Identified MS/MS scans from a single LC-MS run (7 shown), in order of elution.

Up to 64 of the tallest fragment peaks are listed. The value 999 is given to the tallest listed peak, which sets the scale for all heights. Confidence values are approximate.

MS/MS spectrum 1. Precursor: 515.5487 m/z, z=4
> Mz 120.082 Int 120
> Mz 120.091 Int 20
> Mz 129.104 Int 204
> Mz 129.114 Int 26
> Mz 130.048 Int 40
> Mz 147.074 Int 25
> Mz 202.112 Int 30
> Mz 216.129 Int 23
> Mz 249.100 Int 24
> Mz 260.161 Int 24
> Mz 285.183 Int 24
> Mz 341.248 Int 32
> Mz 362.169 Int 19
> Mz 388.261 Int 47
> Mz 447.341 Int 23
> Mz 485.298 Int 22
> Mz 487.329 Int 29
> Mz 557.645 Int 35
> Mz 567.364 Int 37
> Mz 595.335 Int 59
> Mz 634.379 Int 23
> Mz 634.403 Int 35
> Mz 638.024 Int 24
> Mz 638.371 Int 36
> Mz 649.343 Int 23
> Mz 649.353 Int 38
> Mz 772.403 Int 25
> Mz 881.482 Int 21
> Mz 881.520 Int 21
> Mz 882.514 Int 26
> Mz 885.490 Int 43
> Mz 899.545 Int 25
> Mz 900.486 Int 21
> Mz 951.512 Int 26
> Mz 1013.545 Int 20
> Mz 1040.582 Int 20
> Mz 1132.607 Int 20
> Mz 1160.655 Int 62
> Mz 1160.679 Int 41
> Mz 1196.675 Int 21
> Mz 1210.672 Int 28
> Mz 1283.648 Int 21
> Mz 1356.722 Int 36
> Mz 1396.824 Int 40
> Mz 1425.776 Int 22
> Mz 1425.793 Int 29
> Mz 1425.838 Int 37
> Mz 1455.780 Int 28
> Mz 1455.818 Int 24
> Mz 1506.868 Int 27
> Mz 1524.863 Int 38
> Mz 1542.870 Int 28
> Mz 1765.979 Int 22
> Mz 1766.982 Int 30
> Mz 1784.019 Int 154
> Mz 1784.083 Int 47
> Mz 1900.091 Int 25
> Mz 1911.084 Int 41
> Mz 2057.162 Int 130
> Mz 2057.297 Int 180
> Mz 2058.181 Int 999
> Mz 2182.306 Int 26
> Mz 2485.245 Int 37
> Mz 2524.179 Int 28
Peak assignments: y1 at 147.074, y2 at 260.161, y3 at 388.261, y4 at 487.329, y5 at 634.403, y7 at 899.545, y10 at 1356.722, y11 at 1455.780, y13+++ at 557.645, y14 at 1784.019, y14+++ at 595.335, y15+++ at 638.024, b9 at 1160.655, b11 at 1425.776, b14++ at 900.486, b15+++ at 638.371, y1-NH3 at 130.048, y7-NH3 at 882.514, y14-H2O at 1765.979, y14-NH3 at 1766.982, imm F at 120.082, imm R at 129.114
Best match: FKLSKVWRDQHFVKIQ, 0.99
Chemical formula: C98H151N27O22
Error: +6.3 ppm
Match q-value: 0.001
Species: Homo sapiens

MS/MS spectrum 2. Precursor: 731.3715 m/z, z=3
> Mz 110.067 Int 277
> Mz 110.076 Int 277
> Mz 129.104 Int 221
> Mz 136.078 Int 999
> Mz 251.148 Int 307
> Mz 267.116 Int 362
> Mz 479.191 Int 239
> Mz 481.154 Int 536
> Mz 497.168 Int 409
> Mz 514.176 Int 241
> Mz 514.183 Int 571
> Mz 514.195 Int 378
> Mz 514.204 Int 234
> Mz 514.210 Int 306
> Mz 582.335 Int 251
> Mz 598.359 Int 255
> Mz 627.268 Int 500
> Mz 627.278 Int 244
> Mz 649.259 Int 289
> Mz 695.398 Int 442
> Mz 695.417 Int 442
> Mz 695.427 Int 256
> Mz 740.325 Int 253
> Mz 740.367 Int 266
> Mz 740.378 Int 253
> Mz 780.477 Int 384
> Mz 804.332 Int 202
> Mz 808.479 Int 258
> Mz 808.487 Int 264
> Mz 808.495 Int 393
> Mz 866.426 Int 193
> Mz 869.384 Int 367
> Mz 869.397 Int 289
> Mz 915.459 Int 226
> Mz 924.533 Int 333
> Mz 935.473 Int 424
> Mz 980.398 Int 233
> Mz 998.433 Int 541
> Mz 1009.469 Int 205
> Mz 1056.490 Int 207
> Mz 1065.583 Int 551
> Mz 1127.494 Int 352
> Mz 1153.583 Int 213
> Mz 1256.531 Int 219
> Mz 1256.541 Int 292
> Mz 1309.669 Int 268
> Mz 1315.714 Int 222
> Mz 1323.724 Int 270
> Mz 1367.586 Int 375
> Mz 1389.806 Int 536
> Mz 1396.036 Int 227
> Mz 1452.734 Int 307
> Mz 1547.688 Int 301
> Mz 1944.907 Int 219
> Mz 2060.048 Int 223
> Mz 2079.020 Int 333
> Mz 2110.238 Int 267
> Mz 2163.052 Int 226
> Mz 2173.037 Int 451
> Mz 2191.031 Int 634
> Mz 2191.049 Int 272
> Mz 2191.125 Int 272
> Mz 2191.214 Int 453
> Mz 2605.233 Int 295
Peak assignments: y4 at 514.195, y5 at 627.278, y6 at 740.367, y7 at 869.397, y8 at 998.433, y9 at 1127.494, y10 at 1256.531, y17 at 2079.020, b6 at 695.417, b7 at 808.495, b9 at 1065.583, b11 at 1323.724, b12 at 1452.734, b17 at 2060.048, y4-NH3 at 497.168, y11-NH3 at 1367.586, y12-H2O++ at 740.325, PKQEV internal at 582.335
Best match: LPKQEVIQEEEEIIHEDN, 0.99
Chemical formula: C94H150N24O36
Error: +12.9 ppm
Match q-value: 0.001
Species: Homo sapiens

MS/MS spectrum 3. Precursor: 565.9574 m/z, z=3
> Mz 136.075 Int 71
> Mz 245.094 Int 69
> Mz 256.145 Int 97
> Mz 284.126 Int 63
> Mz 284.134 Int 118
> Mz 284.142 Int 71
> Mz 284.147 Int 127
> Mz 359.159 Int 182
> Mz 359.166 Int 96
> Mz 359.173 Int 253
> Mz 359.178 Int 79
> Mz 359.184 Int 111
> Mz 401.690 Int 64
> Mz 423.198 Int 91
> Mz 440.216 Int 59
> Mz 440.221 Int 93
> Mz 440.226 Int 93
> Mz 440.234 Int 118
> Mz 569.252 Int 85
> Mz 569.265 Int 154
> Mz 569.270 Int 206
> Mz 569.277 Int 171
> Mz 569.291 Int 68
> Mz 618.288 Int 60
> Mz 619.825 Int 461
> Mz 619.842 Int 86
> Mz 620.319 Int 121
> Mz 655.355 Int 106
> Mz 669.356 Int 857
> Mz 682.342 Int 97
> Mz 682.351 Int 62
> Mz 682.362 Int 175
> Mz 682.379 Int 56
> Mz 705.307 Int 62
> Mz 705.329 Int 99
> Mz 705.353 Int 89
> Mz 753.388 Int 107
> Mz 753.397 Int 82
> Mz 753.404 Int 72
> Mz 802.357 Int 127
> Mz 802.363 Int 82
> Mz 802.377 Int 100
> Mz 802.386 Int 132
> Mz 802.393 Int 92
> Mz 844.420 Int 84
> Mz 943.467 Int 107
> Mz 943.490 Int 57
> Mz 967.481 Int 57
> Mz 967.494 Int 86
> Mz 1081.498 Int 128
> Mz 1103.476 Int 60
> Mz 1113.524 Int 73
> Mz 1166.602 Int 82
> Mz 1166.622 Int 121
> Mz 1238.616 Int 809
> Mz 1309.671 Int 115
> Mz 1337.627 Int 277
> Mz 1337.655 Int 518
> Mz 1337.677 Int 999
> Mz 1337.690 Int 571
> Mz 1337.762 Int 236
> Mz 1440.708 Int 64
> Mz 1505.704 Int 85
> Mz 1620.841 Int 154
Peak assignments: y3 at 359.173, y7 at 844.420, y8 at 943.467, b4 at 440.226, b5 at 569.270, b6 at 682.351, b7 at 753.388, b9 at 967.481, b11 at 1238.616, b11++ at 619.825, b12 at 1337.677, b12++ at 669.356, b14 at 1620.841, y4-H2O at 440.234, y11-NH3++ at 620.319, b4-NH3 at 423.198, b14-NH3++ at 802.393, PW-CO internal at 256.145, PAD internal at 284.126, PW internal at 284.142
Best match: RPADEIAVDRDVPWG, 0.99
Chemical formula: C74H114N22O24
Error: +7.5 ppm
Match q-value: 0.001
Species: Homo sapiens

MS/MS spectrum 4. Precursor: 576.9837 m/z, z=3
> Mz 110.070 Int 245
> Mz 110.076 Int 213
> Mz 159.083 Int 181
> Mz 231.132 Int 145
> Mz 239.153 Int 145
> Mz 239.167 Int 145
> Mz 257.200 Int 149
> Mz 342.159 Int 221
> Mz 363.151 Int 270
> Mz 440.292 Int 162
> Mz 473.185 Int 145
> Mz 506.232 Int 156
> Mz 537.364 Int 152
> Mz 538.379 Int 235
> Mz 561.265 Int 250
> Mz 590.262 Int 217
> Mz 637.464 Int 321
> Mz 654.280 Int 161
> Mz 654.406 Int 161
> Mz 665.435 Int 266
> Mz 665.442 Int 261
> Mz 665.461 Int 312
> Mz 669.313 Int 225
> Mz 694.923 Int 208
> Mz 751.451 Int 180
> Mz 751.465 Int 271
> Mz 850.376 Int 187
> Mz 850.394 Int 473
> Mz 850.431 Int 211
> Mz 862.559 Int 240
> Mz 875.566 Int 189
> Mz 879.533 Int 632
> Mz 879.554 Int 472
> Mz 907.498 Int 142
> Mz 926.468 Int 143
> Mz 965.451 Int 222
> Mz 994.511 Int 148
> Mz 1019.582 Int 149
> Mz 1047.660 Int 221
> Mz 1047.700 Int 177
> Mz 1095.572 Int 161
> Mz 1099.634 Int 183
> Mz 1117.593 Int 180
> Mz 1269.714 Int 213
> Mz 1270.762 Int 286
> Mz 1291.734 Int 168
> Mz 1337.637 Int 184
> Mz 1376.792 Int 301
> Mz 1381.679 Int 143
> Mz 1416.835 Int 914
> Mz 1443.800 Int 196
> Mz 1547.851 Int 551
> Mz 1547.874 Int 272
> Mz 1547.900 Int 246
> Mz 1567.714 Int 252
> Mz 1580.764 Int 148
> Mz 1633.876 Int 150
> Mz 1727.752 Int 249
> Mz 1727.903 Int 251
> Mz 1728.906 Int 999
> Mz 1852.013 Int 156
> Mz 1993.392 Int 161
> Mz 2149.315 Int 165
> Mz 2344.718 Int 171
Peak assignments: y5 at 654.280, y7 at 850.394, y8 at 965.451, b6 at 665.442, b8 at 879.533, b12 at 1269.714, b13 at 1416.835, b14 at 1547.851, p at 1728.906, HGF internal at 342.159, RAIV internal at 440.292, PVHGFM internal at 669.313, imm H at 110.070
Best match: KPRAIVVDPVHGFMY, 0.99
Chemical formula: C81H125N21O19S
Error: +6.4 ppm
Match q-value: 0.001
Species: Homo sapiens

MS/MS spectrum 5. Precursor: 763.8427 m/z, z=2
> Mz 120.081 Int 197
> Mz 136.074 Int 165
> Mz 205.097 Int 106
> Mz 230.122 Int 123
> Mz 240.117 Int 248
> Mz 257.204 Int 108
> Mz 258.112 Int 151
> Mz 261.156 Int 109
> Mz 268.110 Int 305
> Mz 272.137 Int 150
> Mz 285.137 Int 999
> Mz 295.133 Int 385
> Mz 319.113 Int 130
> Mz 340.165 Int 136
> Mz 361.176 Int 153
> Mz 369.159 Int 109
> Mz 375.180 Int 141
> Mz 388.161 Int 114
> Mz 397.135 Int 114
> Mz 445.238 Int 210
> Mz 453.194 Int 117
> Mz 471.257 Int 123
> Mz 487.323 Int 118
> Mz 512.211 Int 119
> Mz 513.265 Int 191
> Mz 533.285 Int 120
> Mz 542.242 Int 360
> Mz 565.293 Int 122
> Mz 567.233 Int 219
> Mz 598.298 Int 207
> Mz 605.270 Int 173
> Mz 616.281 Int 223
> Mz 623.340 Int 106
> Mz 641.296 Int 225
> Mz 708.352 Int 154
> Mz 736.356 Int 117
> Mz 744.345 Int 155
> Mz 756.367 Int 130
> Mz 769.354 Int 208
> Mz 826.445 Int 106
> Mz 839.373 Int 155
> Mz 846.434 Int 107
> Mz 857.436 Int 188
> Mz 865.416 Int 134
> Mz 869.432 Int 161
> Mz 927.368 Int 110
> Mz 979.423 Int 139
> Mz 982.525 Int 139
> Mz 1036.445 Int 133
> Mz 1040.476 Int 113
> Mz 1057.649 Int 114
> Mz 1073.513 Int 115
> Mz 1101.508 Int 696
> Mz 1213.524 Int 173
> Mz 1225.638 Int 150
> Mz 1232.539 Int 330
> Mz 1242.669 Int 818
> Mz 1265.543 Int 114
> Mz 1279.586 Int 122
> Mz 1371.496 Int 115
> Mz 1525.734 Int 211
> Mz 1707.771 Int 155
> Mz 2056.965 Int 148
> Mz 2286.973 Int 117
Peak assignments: y2 at 295.133, b6 at 616.281, b7 at 744.345, b8 at 857.436, b10 at 1101.508, b11 at 1232.539, b6-H2O at 598.298, b10-H2O++ at 542.242, a10 at 1073.513, imm F at 120.081
Best match: KEVSGDQIEDMFE, 0.90
Chemical formula: C64H99N15O26S
Error: +6.7 ppm
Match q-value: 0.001
Species: Homo sapiens

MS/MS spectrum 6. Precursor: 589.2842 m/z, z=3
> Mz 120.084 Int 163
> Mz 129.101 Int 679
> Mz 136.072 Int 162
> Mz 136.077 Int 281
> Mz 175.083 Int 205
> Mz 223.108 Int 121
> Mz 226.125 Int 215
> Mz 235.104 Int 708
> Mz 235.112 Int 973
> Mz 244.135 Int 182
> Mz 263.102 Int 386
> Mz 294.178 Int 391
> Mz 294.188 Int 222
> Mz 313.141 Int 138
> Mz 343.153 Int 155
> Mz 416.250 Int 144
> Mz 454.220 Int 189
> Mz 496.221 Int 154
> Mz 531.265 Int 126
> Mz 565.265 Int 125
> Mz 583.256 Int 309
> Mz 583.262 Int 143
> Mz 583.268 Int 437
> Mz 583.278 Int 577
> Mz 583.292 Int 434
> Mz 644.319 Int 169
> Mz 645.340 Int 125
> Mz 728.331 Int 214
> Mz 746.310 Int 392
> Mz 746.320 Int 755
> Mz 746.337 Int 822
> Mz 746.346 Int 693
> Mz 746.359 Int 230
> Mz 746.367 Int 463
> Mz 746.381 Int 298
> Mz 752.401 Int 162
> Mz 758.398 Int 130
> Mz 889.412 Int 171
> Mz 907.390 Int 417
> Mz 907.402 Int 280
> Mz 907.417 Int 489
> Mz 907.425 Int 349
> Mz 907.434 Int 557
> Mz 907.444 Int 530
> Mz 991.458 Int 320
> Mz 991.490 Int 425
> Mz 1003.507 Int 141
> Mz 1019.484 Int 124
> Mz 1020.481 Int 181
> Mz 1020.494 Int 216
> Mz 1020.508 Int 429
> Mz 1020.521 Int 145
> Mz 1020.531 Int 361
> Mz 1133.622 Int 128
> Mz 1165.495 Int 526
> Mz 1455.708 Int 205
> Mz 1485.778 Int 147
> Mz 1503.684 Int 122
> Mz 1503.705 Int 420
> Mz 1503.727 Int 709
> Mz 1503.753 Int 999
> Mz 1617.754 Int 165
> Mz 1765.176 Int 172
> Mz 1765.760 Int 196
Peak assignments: y2 at 294.178, y5 at 583.268, y6 at 746.337, y13 at 1503.727, b2 at 263.102, b5 at 565.265, b8 at 907.417, b8++ at 454.220, b9 at 1020.494, y6-H2O at 728.331, b8-H2O at 889.412, a2 at 235.104, p-H2O+++ at 583.278, SSKL internal at 416.250, imm Y at 136.077
Best match: DFSSKLDNIYSSDKF, 0.99
Chemical formula: C79H116N18O28
Error: +5.7 ppm
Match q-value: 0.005
Species: Homo sapiens

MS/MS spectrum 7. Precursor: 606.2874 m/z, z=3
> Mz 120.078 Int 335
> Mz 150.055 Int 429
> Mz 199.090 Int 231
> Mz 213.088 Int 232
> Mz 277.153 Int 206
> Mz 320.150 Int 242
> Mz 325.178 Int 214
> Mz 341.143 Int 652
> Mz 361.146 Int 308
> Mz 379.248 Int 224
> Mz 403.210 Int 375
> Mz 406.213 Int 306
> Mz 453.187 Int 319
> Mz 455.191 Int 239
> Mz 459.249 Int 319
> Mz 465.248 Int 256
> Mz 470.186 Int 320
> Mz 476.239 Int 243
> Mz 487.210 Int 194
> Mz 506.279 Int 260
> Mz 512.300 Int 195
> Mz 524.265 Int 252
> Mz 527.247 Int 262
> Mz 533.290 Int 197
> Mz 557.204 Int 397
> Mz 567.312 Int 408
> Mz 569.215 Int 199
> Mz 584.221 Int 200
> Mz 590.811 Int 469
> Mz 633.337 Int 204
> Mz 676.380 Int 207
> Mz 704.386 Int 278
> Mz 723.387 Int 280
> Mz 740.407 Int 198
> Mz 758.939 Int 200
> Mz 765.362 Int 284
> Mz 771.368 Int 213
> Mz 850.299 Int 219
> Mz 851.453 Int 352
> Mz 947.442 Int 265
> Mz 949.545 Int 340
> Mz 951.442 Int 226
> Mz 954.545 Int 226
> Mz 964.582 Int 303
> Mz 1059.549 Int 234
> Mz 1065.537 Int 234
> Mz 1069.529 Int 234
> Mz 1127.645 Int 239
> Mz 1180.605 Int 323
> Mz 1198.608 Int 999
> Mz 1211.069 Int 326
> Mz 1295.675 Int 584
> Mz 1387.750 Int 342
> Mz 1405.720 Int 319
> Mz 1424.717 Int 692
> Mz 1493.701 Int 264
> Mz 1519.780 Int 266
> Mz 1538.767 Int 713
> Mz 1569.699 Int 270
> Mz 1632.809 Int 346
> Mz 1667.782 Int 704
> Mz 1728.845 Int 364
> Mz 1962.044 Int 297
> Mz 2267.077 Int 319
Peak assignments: y1 at 150.055, b10 at 1198.608, b11 at 1295.675, b12 at 1424.717, b13 at 1538.767, b14 at 1667.782, b5-H2O at 567.312, b6-H2O at 704.386, b7-H2O at 851.453, b9-H2O at 1065.537, b9-H2O++ at 533.290, b10-H2O at 1180.605, b10-H2O++ at 590.811, PEN internal at 341.143, PENE internal at 470.186, KVHF internal at 512.300, imm F at 120.078
Best match: EDLKVHFLTDPENEM, 0.90
Chemical formula: C79H121N19O28S
Error: +3.0 ppm
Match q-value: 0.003
Species: Homo sapiens

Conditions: Species of origin: Homo sapiens. Sample conditions: run type: fraction series; strain: IHW09023; material: HLA-homozygous B lymphoblastoid cells; medium: RPMI with 15% fetal bovine serum and sodium pyruvate; extract: HLA-DQ-bound peptides (SPVL3 antibody affinity eluate); fraction: RP-HPLC fraction 22. Measurement was carried out with no protease digestion. The instrument used was TripleTOF 5600.